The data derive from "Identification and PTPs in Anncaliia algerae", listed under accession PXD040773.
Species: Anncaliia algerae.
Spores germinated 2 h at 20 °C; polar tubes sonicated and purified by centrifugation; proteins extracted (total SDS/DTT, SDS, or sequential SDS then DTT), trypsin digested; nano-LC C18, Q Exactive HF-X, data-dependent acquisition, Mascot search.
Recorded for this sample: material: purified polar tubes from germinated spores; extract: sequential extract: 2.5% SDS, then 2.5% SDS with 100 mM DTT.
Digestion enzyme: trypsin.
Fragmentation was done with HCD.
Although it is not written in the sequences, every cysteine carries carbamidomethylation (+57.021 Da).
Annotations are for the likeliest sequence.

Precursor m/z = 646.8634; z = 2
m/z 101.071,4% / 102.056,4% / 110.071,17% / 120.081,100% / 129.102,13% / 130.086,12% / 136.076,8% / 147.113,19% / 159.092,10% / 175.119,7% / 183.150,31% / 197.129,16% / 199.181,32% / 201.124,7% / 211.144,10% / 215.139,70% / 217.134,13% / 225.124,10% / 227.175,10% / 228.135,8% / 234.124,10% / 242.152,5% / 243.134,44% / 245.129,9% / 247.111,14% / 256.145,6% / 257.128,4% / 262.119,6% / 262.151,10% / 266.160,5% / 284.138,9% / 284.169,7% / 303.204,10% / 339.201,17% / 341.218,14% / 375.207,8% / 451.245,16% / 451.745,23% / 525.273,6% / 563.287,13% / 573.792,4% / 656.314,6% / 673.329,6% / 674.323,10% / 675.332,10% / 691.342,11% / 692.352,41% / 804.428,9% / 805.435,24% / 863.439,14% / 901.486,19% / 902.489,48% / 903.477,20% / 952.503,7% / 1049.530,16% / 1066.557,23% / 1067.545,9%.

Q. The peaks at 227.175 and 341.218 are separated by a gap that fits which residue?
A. The gap comes to 114.043. The residue that fits is asparagine (N), residue mass 114.043.

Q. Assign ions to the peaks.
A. {"Imm-E": 102.056, "Imm-F": 120.081, "y1+": 175.119, "a2+": 199.181, "b2+": 227.175, "y2+": 262.151, "b3+": 341.218, "y9-NH3++": 525.273, "y6-NH3+": 675.332, "y6+": 692.352, "y7+": 805.435, "y8+": 952.503, "y9-NH3+": 1049.530, "y9+": 1066.557}

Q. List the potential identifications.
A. IINFISTIESR (confidence 0.99)

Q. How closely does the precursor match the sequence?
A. Theoretical m/z 646.8641; mass error -1.0 ppm.